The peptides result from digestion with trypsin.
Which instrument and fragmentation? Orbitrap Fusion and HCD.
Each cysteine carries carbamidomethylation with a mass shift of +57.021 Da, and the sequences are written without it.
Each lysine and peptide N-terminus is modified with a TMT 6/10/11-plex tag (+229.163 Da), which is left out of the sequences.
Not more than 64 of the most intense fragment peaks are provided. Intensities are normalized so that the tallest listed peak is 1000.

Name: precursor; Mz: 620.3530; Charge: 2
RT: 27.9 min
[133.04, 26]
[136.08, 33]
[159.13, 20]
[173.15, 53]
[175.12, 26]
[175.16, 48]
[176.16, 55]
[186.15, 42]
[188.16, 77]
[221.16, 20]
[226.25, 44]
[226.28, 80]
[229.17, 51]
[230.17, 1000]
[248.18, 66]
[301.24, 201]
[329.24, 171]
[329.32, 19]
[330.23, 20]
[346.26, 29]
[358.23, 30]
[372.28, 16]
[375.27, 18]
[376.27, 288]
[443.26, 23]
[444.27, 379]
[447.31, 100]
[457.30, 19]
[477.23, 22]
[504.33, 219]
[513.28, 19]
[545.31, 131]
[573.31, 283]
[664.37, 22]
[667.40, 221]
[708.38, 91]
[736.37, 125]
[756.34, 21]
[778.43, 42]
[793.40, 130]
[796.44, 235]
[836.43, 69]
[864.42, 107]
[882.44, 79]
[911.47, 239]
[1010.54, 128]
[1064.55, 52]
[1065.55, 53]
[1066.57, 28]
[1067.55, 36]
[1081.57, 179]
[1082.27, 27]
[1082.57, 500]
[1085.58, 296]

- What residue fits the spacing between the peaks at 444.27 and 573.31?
  Difference 129.04, in line with glutamate (E) (residue mass 129.04).

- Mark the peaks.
  376.27 is y1 +K | 447.31 is y2 +A | 504.33 is y3 +G | 667.40 is y4 +Y | 796.44 is y5 +E | 911.47 is y6 +D | 329.24 is b1 +V | 444.27 is b2 +D | 573.31 is b3 +E | 736.37 is b4 +Y | 793.40 is b5 +G | 864.42 is b6 +A | 778.43 is y5-18 | 301.24 is a1 | 545.31 is a3 | 708.38 is a4 | 836.43 is a6 | 136.08 is immonium Y | 230.17 is cleaved tag

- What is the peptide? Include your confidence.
  VDEYGAK - almost certain, 99%

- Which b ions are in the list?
  b1, b2, b3, b4, b5 and b6.

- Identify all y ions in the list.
  y1, y2, y3, y4, y5 and y6.

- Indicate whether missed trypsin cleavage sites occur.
  Zero missed sites.